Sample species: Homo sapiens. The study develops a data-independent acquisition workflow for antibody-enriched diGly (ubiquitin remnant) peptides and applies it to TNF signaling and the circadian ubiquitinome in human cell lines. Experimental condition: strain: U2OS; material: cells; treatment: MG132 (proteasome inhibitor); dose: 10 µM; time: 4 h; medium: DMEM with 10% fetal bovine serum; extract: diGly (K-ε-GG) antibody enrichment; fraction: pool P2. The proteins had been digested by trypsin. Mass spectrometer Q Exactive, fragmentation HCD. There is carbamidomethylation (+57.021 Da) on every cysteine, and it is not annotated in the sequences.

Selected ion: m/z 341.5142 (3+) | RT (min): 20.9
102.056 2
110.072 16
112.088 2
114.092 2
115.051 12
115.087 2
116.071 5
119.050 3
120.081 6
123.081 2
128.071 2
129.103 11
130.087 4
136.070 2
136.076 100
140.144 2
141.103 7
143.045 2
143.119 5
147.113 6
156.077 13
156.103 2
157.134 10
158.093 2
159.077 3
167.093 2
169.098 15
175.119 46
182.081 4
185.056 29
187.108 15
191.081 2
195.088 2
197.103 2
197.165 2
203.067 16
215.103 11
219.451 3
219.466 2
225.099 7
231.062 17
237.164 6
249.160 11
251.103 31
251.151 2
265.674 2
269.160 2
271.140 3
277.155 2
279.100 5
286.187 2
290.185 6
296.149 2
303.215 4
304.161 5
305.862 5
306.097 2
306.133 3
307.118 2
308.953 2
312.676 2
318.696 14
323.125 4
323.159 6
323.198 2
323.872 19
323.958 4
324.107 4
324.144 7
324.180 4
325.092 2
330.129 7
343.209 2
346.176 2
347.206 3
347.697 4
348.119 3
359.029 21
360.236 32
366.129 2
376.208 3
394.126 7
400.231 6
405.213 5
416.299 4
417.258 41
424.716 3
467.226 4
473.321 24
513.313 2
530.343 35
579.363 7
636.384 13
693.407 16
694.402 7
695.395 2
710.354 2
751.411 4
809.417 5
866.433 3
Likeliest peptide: VDDYIK[GG]R, 99%
Theoretical neutral mass: 1021.5193 Da; Error: +1.5 ppm; Intensity explained: 36%; Source protein: NEDD8-conjugating enzyme UBE2F (UBE2F, Q969M7); Residues: 176-182; Precursor neutral mass: 1021.521 Da; Stretches of unproven order: V1-D2
What each peak is: y1 175.119 | y2 417.258 | y3 530.343 | y3 2+ 265.674 | y4 693.407 | y4 2+ 347.206 | b2 215.103 | b3 330.129 | b6 2+ 424.716 | y1-NH3 158.093 | y2-NH3 400.231 | y3-NH3 513.313 | a2 187.108 | internal DDY 394.126 | Imm-R-NH3 112.088 | Imm-Y 136.076